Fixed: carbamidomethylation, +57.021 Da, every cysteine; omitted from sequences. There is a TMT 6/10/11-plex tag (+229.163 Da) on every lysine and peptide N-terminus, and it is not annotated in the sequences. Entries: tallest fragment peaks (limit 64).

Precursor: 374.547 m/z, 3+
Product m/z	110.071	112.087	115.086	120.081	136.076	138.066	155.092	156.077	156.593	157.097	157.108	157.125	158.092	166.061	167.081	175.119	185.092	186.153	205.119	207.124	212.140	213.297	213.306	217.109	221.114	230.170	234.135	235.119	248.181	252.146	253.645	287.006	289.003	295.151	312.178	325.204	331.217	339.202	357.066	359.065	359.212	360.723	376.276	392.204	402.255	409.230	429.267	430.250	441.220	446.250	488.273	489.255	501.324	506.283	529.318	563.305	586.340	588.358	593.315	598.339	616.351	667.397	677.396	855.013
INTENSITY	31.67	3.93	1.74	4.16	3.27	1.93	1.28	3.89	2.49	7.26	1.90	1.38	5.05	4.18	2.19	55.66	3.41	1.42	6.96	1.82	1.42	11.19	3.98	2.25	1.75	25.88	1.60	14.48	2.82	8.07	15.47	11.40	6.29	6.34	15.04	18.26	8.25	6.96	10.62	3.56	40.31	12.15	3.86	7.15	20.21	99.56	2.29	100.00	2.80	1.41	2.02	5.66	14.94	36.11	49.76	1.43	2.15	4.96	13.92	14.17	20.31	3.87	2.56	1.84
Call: EAVSPPHR [99%]
Elemental formula: C46[13C]4H81N14[15N]O14
Monoisotopic mass: 1120.6192 Da
Explained intensity: 81%
Backbone bonds with an ion: 7 of 7
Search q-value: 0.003
Species: Homo sapiens
Measured neutral mass: 1120.619 Da
Residues the ladder does not order: none
Assignments:
110.071	Imm-H
112.087	Imm-R-NH3
156.593	y2++
157.097	int. SP-CO
157.108	y1-H2O+
158.092	y1-NH3+
167.081	int. SP-H2O
175.119	y1+
185.092	int. SP
205.119	y3++
207.124	int. PH-CO
230.170	cleaved tag
235.119	int. PH
253.645	y4++
295.151	y2-NH3+
312.178	y2+
331.217	a1+
359.212	b1+
392.204	y3-NH3+
402.255	a2+
409.230	y3+
430.250	b2+
488.273	y4-H2O+
489.255	y4-NH3+
501.324	a3+
506.283	y4+
529.318	b3+
588.358	a4+
593.315	y5+
598.339	b4-H2O+
616.351	b4+

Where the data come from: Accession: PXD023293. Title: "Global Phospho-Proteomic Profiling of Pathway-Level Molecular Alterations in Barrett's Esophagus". Organism(s): Homo sapiens. Experimental condition: material: esophageal biopsy; multiplexed: Barrett's esophagus, paired adjacent normal and non-Barrett's control biopsies. Proteins were proteolysed with trypsin. Spectra from Q Exactive HF-X. Multiply charged fragments may be listed at their singly charged m/z, since the data were charge-deconvoluted.